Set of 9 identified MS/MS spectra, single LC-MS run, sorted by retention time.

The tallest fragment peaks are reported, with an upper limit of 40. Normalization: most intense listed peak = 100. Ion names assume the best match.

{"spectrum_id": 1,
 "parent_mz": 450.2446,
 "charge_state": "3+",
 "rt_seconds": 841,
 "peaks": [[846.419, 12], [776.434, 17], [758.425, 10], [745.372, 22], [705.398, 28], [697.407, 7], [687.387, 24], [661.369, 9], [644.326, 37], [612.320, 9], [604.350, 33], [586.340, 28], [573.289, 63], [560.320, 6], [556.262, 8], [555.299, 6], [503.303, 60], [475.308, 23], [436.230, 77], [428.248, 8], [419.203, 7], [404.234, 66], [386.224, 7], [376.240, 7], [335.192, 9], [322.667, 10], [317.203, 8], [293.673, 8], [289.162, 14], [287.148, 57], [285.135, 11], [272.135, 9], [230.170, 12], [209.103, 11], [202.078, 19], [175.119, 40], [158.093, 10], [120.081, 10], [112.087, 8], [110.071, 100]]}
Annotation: 110.071 (H immonium), 436.230 (y3), 404.234 (b2), 573.289 (y4), 503.303 (b3), 287.148 (y4++), 175.119 (y1), 644.326 (y5), 604.350 (b4), 705.398 (b5), 586.340 (b4-H2O), 687.387 (b5-H2O), 475.308 (a3), 745.372 (y6), 776.434 (b6), 289.162 (y2), 230.170 (whole tag), 846.419 (y7), 285.135 (int. HF), 209.103 (int. AH), 322.667 (y5++), 120.081 (F immonium), 158.093 (y1-NH3), 758.425 (b6-H2O), 272.135 (y2-NH3), 556.262 (y4-NH3), 317.203 (b1), 112.087 (R-NH3 immonium), 376.240 (a2), 419.203 (y3-NH3), 386.224 (b2-H2O)
Match: [TMT6plex]-SSVTTAHFNR
ID confidence: 0.99
Other possibilities: none found
Modified residues: a TMT 6/10/11-plex tag on the N-terminus
Residues the ladder does not order: none

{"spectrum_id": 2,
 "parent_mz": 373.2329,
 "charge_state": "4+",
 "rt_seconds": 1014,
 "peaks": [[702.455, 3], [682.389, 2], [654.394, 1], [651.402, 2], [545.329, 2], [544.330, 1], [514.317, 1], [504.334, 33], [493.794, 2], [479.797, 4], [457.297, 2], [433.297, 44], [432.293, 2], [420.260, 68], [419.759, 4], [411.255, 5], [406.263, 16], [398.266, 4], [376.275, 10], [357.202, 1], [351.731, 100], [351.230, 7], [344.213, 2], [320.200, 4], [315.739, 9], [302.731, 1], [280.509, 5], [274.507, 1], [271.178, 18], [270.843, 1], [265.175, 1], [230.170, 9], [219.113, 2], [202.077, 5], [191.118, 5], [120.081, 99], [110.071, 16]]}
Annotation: 351.731 (b2++), 120.081 (F immonium), 420.260 (b3++), 433.297 (y2), 504.334 (y3), 110.071 (H immonium), 376.275 (y1), 230.170 (whole tag), 280.509 (b3+++), 411.255 (b3-H2O++), 191.118 (int. FA-CO), 702.455 (b2), 651.402 (y4), 493.794 (b4++), 219.113 (int. FA)
Match: [TMT6plex]-K[TMT6plex]DHFAGK[TMT6plex]
ID confidence: 0.85
Other possibilities: none found
Modified residues: a TMT 6/10/11-plex tag on the N-terminus, a TMT 6/10/11-plex tag on K1 and a TMT 6/10/11-plex tag on K7
Residues the ladder does not order: K1-D2

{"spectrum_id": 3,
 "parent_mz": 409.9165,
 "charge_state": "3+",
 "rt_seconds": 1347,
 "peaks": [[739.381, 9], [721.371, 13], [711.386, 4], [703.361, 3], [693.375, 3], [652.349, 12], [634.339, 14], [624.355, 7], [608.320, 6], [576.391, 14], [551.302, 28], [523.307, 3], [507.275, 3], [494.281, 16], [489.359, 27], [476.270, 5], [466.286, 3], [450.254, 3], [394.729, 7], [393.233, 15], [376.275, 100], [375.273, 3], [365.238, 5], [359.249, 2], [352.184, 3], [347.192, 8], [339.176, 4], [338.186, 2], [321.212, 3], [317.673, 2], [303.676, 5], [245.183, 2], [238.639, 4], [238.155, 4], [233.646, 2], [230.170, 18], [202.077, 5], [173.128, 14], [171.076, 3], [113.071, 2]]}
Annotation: 376.275 (y1), 551.302 (b3), 489.359 (y2), 230.170 (whole tag), 494.281 (b2), 393.233 (b1), 576.391 (y3), 634.339 (b4-H2O), 721.371 (b5-H2O), 652.349 (b4), 739.381 (b5), 624.355 (a4), 365.238 (a1), 476.270 (b2-H2O), 711.386 (a5), 523.307 (a3), 466.286 (a2), 245.183 (y2++), 359.249 (y1-NH3)
Match: [TMT6plex]-YTGTSLK[TMT6plex]
ID confidence: 0.90
Other possibilities: none found
Modified residues: a TMT 6/10/11-plex tag on the N-terminus and a TMT 6/10/11-plex tag on K7
Residues the ladder does not order: none

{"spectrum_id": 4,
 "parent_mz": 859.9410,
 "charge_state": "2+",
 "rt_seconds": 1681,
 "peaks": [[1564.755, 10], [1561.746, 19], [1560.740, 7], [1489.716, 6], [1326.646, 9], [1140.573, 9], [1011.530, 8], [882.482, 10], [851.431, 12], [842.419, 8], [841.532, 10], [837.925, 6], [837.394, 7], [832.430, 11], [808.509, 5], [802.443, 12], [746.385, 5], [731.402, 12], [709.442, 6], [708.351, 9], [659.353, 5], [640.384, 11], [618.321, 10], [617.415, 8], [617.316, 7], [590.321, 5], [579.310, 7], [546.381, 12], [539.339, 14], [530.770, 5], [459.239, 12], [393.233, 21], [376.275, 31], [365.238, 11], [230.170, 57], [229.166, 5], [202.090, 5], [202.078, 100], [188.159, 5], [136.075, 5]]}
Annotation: 230.170 (whole tag), 376.275 (y1), 393.233 (b1), 539.339 (y2), 851.431 (prec-NH3++), 640.384 (y3), 365.238 (a1), 882.482 (y5), 1326.646 (y8), 708.351 (b3), 1140.573 (y7), 1011.530 (y6), 579.310 (b2), 837.394 (b4), 136.075 (Y immonium)
Match: [TMT6plex]-YWEENQTYK[TMT6plex]
ID confidence: 0.95
Other possibilities: none found
Modified residues: a TMT 6/10/11-plex tag on the N-terminus and a TMT 6/10/11-plex tag on K9
Residues the ladder does not order: N5-Q6

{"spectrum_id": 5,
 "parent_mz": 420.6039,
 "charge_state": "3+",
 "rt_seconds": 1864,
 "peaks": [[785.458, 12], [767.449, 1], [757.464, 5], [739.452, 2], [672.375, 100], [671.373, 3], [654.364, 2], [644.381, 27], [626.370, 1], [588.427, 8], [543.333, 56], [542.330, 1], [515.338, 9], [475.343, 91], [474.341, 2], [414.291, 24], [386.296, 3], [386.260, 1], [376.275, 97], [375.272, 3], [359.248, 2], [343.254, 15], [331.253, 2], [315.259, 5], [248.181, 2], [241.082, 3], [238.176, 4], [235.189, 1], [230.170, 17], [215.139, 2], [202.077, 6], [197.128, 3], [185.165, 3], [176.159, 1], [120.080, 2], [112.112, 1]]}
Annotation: 672.375 (b4), 376.275 (y1), 475.343 (y2), 543.333 (b3), 644.381 (a4), 414.291 (b2), 230.170 (whole tag), 343.254 (b1), 785.458 (b5), 515.338 (a3), 588.427 (y3), 315.259 (a1), 757.464 (a5), 238.176 (y2++), 386.296 (a2), 654.364 (b4-H2O), 359.248 (y1-NH3), 767.449 (b5-H2O)
Match: [TMT6plex]-LAEEIVK[TMT6plex]
ID confidence: 0.90
Other possibilities: none found
Modified residues: a TMT 6/10/11-plex tag on the N-terminus and a TMT 6/10/11-plex tag on K7
Residues the ladder does not order: none

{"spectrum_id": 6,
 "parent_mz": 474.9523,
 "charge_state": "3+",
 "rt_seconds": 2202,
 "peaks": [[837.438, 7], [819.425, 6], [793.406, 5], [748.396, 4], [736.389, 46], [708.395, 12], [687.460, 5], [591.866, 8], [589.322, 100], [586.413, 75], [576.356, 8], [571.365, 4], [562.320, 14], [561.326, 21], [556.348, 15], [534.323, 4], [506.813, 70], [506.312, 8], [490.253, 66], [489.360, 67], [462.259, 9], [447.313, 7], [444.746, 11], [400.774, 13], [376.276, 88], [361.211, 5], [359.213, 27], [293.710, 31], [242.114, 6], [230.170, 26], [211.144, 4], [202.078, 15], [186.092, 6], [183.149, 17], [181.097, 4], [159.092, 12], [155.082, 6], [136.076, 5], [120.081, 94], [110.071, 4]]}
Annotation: 589.322 (b3), 120.081 (F immonium), 376.276 (y1), 586.413 (y3), 489.360 (y2), 490.253 (b2), 736.389 (b4), 293.710 (y3++), 359.213 (b1), 230.170 (whole tag), 561.326 (a3), 183.149 (int. PL-CO), 708.395 (a4), 462.259 (a2), 837.438 (b5), 819.425 (b5-H2O), 687.460 (y4), 211.144 (int. PL)
Match: [TMT6plex]-EMVFTPLK[TMT6plex]
ID confidence: 0.98
Other possibilities: none found
Modified residues: a TMT 6/10/11-plex tag on the N-terminus and a TMT 6/10/11-plex tag on K8
Residues the ladder does not order: none

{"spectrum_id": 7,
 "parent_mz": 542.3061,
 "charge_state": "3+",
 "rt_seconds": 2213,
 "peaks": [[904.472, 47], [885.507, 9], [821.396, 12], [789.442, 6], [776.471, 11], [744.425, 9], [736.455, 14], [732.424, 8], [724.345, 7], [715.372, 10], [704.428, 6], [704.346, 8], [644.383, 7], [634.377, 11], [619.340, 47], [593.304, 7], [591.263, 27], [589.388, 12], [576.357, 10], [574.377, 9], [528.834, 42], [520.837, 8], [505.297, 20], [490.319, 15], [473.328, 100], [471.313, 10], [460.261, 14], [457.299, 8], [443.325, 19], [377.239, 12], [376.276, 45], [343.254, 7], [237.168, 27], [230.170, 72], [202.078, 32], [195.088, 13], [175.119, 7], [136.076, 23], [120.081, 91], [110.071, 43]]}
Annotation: 473.328 (y2), 120.081 (F immonium), 230.170 (whole tag), 619.340 (b3), 904.472 (b6), 376.276 (y1), 237.168 (y2++), 505.297 (b2), 377.239 (b1), 574.377 (y3), 732.424 (b4), 789.442 (b5), 704.428 (a4)
Match: [TMT6plex]-FQNLGDFTPK[TMT6plex]
ID confidence: 0.98
Other possibilities: none found
Modified residues: a TMT 6/10/11-plex tag on the N-terminus and a TMT 6/10/11-plex tag on K10
Residues the ladder does not order: none

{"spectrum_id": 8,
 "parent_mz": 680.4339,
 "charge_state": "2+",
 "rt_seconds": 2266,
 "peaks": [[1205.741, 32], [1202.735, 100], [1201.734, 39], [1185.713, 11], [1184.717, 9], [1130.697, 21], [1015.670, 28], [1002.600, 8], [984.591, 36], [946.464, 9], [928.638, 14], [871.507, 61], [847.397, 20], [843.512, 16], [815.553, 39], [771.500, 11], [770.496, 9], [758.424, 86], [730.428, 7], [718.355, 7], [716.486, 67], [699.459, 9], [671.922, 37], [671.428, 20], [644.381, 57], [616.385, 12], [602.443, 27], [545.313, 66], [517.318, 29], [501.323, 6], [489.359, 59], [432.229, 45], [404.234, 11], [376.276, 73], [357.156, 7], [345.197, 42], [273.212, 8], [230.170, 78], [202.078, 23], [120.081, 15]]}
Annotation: 758.424 (b5), 230.170 (whole tag), 376.276 (y1), 716.486 (y4), 545.313 (b3), 871.507 (b6), 489.359 (y2), 644.381 (b4), 432.229 (b2), 345.197 (b1), 815.553 (y5), 671.922 (prec-NH3++), 984.591 (b7), 517.318 (a3), 1015.670 (y7), 602.443 (y3), 671.428 (prec-H2O++), 843.512 (a6), 928.638 (y6), 616.385 (a4), 404.234 (a2), 699.459 (y4-NH3), 730.428 (a5)
Match: [TMT6plex]-DSLVNILK[TMT6plex]
ID confidence: 0.99
Other possibilities: none found
Modified residues: a TMT 6/10/11-plex tag on the N-terminus and a TMT 6/10/11-plex tag on K8
Residues the ladder does not order: none

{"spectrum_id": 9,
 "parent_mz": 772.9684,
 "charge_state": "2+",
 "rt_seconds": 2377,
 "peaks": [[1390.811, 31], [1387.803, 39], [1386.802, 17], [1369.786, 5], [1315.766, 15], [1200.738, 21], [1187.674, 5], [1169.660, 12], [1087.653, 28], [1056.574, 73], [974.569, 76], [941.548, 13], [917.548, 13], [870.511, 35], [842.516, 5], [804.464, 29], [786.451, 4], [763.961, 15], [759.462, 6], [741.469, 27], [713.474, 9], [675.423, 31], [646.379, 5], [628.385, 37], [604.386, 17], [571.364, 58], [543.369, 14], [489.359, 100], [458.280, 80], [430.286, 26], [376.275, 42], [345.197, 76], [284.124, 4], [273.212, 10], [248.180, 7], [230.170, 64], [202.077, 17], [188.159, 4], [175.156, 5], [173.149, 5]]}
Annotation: 489.359 (y2), 458.280 (b2), 974.569 (y7), 345.197 (b1), 1056.574 (b8), 230.170 (whole tag), 571.364 (b3), 376.275 (y1), 628.385 (b4), 870.511 (b6), 675.423 (y4), 804.464 (y5), 1087.653 (y8), 741.469 (b5), 430.286 (a2), 1200.738 (y9), 604.386 (y3), 763.961 (prec-H2O++), 543.369 (a3), 917.548 (y6), 941.548 (b7), 1169.660 (b9), 713.474 (a5), 842.516 (a6), 786.451 (y5-H2O)
Match: [TMT6plex]-DLIGLEADLK[TMT6plex]
ID confidence: 0.99
Other possibilities: none found
Modified residues: a TMT 6/10/11-plex tag on the N-terminus and a TMT 6/10/11-plex tag on K10
Residues the ladder does not order: none

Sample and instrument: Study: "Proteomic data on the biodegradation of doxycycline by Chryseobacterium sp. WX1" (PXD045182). Source organism: Chryseobacterium sp. P567. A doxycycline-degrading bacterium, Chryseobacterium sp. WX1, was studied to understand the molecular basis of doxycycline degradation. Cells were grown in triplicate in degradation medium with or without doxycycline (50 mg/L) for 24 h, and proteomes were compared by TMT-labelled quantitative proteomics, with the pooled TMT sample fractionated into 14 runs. Peptides were produced with trypsin as the protease. These are HCD spectra acquired on Orbitrap Exploris 480.